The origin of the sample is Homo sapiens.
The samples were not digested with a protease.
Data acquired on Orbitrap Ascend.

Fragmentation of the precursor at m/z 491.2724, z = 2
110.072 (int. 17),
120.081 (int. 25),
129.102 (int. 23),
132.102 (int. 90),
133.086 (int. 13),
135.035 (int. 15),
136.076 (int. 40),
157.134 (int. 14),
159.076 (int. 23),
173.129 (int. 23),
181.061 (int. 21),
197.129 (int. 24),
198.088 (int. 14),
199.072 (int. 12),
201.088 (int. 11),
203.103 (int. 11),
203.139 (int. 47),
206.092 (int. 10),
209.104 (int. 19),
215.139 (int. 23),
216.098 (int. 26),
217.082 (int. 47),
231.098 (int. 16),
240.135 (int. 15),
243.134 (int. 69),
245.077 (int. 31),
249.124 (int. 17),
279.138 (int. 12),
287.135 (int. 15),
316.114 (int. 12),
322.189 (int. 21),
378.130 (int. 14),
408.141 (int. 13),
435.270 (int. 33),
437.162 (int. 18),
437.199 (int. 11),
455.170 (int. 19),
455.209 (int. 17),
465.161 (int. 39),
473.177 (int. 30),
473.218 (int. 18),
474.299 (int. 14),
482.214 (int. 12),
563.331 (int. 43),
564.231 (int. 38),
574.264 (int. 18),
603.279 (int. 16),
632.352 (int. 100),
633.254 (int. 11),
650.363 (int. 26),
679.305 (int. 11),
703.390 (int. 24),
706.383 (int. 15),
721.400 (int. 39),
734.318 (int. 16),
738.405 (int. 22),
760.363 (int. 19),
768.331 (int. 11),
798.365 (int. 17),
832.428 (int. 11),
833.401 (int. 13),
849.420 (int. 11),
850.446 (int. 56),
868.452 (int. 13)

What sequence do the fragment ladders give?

The precursor, m/z 491.2724 with charge state 2+, has neutral mass 980.530 Da.

Start at 1.007 (a proton) and follow the b series from the N-terminus:
b2 209.104: +208.097 = a gap consistent with A + H
b3 322.189: +113.085 = L/I
b4 435.270: +113.081 = L/I
b5 563.331: +128.061 = Q
b6 650.363: +87.032 = S
b7 721.400: +71.037 = A
b8 850.446: +129.046 = E
The whole peptide (MH+ - H2O) lies 113.08 above the last b ion, matching L/I

Putting the steps together: [208.097 Da]LLQSAEL. This is not a full sequence. Read L as L or I.

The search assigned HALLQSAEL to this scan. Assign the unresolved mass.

Gap 208.097 -> HA (208.096)
Calculated mass 980.529 Da; observed 980.530 Da.

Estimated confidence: near certain
Interpreted peaks:
632.35: b6-18
132.10: y1
243.13: y2-18
850.45: b8
563.33: b5
721.40: b7
435.27: b4
650.36: b6
703.39: b7-18
322.19: b3
209.10: b2
110.07: immonium H
287.14: internal QSA
832.43: b8-18